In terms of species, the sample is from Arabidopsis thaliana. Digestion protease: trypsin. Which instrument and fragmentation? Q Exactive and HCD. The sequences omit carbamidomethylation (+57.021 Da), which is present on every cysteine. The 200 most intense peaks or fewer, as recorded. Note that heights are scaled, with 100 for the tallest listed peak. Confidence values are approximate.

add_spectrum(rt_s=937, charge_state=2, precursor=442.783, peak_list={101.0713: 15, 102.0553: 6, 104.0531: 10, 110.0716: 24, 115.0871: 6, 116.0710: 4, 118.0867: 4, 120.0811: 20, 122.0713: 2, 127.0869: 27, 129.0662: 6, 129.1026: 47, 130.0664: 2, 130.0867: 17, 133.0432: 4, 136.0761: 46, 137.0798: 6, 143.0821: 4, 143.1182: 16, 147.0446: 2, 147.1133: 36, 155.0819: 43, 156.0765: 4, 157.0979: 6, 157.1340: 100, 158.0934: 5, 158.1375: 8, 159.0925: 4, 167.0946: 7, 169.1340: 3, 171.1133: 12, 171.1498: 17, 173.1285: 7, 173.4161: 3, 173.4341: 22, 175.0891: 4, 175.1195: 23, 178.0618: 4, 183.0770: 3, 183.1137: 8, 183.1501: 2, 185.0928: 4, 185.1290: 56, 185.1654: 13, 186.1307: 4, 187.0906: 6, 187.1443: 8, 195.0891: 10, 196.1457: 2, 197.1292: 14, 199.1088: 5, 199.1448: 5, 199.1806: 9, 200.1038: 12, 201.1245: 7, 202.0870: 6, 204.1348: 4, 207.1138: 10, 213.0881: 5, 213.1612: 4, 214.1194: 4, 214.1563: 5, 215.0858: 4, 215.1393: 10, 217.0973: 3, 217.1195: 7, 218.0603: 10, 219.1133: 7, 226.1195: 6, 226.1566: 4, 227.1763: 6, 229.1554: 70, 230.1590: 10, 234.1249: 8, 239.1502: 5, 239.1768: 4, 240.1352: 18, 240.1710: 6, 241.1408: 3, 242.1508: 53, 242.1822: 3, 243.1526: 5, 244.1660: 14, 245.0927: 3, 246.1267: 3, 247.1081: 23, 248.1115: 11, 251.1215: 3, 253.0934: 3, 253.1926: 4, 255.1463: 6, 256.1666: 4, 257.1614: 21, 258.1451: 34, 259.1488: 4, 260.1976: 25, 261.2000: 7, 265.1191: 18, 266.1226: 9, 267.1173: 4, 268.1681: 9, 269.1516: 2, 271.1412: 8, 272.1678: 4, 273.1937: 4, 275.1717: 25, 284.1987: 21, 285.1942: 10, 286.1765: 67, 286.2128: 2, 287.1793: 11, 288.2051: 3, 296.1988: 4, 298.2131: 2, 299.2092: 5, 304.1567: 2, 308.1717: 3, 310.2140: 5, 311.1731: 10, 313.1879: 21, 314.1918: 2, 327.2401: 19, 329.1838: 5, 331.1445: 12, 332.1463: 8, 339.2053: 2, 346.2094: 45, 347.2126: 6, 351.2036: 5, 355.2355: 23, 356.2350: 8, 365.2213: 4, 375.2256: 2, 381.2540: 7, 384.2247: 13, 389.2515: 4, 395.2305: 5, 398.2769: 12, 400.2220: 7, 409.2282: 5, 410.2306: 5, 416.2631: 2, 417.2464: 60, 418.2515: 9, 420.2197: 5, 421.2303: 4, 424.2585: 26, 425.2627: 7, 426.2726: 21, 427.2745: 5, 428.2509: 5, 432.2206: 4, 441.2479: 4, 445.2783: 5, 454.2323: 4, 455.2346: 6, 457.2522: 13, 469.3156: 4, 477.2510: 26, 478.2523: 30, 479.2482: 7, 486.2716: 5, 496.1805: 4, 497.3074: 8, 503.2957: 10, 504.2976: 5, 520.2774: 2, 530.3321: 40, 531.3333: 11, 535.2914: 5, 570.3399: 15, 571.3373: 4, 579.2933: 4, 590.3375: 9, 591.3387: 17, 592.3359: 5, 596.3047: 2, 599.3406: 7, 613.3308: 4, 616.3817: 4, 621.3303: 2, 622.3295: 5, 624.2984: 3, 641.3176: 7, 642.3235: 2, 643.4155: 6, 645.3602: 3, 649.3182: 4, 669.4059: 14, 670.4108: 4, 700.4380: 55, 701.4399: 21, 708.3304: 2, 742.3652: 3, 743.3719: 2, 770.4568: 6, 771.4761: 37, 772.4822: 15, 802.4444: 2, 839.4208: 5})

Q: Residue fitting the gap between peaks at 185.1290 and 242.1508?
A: The spacing comes out at 57.0218. That corresponds to glycine (G), residue mass 57.0215.

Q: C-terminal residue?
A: Lysine, symbol K.

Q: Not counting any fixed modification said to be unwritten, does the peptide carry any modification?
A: Modifications to report: none.

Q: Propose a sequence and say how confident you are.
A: LAGLIAAQK, high

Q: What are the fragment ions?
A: 101.0713 imm(Q), 129.1026 y1-H2O, 130.0867 y1-NH3, 147.1133 y1, 157.1340 a2, 158.1375 a2 isotope, 185.1290 b2, 186.1307 b2 isotope, 214.1563 a3, 242.1508 b3, 243.1526 b3 isotope, 256.1666 int(IAA), 257.1614 y2-H2O, 258.1451 y2-NH3, 259.1488 y2-NH3 isotope, 271.1412 int(AAQ), 275.1717 y2, 284.1987 int(GLI), 298.2131 int(LIA), 327.2401 a4, 329.1838 y3-NH3, 346.2094 y3, 347.2126 y3 isotope, 355.2355 b4, 356.2350 b4 isotope, 384.2247 int(IAAQ), 400.2220 y4-NH3, 417.2464 y4, 418.2515 y4 isotope, 530.3321 y5, 531.3333 y5 isotope, 643.4155 y6, 700.4380 y7, 701.4399 y7 isotope, 771.4761 y8, 772.4822 y8 isotope

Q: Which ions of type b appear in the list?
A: b2, b3 and b4.